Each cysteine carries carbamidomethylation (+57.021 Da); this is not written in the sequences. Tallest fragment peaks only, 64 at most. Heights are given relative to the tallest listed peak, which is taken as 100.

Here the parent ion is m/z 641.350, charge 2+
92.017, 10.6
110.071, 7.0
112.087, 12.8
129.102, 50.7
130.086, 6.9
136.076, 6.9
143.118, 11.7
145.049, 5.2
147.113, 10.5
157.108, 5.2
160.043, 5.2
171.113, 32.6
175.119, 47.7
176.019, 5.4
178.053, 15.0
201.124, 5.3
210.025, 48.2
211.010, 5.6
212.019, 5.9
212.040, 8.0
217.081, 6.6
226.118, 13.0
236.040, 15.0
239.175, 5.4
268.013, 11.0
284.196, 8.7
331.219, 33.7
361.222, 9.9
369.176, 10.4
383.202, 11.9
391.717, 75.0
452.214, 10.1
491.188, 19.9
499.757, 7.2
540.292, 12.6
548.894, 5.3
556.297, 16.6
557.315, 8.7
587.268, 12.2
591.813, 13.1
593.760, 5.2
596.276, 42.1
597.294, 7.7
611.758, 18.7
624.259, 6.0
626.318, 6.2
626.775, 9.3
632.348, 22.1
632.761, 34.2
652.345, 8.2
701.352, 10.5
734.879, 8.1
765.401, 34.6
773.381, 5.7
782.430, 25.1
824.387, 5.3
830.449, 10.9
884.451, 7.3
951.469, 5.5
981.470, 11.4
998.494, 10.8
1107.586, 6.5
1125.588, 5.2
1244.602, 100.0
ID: VALSEPQPERR (confident)
Modifications: none; Theoretical neutral mass: 1280.6837 Da; Share of listed intensity explained: 42%; Cleavages seen: 7 of 10
Peak identities: 112.087 [immonium R-NH3], 143.118 [a2], 157.108 [y1-H2O], 171.113 [b2], 175.119 [y1], 284.196 [b3], 331.219 [y2], 383.202 [y6-NH3++], 391.717 [y6++], 452.214 [internal-EPQP], 499.757 [y8++], 540.292 [y4-NH3], 556.297 [y9++], 557.315 [y4], 591.813 [y10++], 632.348 [p-H2O++], 765.401 [y6-NH3], 782.430 [y6], 951.469 [b9], 981.470 [y8-NH3], 998.494 [y8], 1107.586 [b10]

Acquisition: Species listed for the study: Homo sapiens and Mus musculus. Cleavage enzyme: trypsin. Note that the instrument was Q Exactive.